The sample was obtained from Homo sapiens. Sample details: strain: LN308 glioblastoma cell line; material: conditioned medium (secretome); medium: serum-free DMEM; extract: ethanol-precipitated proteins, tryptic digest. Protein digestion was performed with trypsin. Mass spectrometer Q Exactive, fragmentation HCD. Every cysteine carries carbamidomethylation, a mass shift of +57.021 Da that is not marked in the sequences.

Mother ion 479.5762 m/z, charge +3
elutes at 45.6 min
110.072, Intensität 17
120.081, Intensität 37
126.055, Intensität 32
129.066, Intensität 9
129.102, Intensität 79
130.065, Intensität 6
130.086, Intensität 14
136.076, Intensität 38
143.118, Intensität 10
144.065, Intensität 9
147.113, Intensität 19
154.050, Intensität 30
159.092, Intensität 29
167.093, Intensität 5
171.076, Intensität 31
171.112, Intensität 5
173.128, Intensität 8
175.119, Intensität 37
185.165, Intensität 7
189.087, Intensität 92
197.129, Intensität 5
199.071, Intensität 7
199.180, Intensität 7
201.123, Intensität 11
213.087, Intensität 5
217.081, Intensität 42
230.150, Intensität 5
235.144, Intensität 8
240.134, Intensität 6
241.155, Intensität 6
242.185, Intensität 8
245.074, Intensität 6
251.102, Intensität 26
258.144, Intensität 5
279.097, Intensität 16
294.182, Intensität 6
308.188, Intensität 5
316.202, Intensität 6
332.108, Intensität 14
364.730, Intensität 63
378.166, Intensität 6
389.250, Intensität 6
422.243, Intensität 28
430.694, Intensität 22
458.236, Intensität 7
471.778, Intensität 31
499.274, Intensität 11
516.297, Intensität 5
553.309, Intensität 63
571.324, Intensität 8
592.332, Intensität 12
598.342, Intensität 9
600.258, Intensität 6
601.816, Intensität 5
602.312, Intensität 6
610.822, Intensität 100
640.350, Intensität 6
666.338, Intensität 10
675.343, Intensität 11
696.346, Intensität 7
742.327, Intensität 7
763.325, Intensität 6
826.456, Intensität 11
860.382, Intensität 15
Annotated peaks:
| m/z | ion |
|---|---|
| 136.076 | Imm-Y |
| 175.119 | y(1) |
| 189.087 | a(2) |
| 199.071 | b(2)-H2O |
| 217.081 | b(2) |
| 251.102 | internal DY-CO |
| 279.097 | internal DY |
| 308.188 | y(5)++ |
| 332.108 | b(3) |
| 364.730 | y(6)++ |
| 378.166 | internal DYV |
| 422.243 | y(7)++ |
| 471.778 | y(8)++ |
| 499.274 | y(4)-NH3 |
| 516.297 | y(4) |
| 553.309 | y(9)++ |
| 598.342 | y(5)-NH3 |
| 601.816 | y(10)-H2O++ |
| 602.312 | y(10)-NH3++ |
| 610.822 | y(10)++ |
| 666.338 | y(11)-H2O++ |
| 675.343 | y(11)++ |
| 826.456 | y(7)-NH3 |
Assignment: SEDYVDIVQGRR - 99%
Mods: none
Formula: C60H97N19O22
Matched intensity: 54%
Bonds covered: 9 of 11
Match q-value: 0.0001
Protein match: Procollagen-lysine,2-oxoglutarate 5-dioxygenase 1 (PLOD1, Q02809)
Position in protein: 431-442
Species: Homo sapiens